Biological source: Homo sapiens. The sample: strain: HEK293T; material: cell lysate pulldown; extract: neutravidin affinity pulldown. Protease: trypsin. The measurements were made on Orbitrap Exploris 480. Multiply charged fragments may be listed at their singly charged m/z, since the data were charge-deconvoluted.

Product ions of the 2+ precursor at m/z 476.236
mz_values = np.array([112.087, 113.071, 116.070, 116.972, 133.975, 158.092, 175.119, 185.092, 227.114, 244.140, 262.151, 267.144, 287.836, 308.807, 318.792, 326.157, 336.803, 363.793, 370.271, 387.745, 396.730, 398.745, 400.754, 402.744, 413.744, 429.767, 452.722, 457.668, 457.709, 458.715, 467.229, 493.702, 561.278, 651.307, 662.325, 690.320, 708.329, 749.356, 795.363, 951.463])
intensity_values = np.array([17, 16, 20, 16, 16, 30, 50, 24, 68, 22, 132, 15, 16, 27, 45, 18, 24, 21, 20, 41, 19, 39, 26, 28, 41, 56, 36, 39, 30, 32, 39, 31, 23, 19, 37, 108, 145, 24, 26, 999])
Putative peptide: SRGPYESR, probability 0.98
PTMs: none; Chemical formula: C39H62N14O14; Calculated mass: 950.4570 Da; Bonds covered: 5 of 7; Species: Homo sapiens; Precursor neutral mass: 950.457 Da
Assigned peaks: 175.119 (y1 +R); 262.151 (y2 +S); 651.307 (y5 +PYE); 326.157 (y5(2+)); 708.329 (y6 +G); 244.140 (b2 +SR); 561.278 (b5 +GPY); 690.320 (b6 +E); 158.092 (y1-NH3); 227.114 (b2-NH3); 662.325 (a6); 467.229 (parent-H2O(2+)); 951.463 (parent); 112.087 (Imm-R-NH3)